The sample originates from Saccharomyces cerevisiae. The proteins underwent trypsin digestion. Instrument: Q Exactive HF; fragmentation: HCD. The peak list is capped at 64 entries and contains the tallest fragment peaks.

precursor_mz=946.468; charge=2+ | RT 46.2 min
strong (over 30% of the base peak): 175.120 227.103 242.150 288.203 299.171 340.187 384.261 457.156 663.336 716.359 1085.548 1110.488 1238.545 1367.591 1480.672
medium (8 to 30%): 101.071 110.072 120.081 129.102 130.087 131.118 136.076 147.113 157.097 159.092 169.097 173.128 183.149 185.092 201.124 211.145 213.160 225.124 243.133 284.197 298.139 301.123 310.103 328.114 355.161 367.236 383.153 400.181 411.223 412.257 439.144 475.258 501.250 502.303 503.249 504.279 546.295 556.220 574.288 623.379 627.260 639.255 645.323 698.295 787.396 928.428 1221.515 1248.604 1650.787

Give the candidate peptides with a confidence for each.
- LQGILEQYC(+57.02)APDTDIR | 0.99

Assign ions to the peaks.
101.071 imm. Q | 136.076 imm. Y | 169.097 internal AP | 175.120 y1 | 225.124 b2-NH3 | 242.150 b2 | 243.133 internal LE | 284.197 internal GIL | 288.203 y2 | 299.171 b3 | 384.261 a4 | 412.257 b4 | 504.279 y4 | 716.359 y6 | 787.396 y7 | 1110.488 y9 | 1221.515 y10-NH3 | 1238.545 y10 | 1367.591 y11 | 1480.672 y12 | 1650.787 y14

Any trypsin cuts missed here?
No.

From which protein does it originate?
THO complex subunit THP2 (THP2, O13539), residues 153 to 168.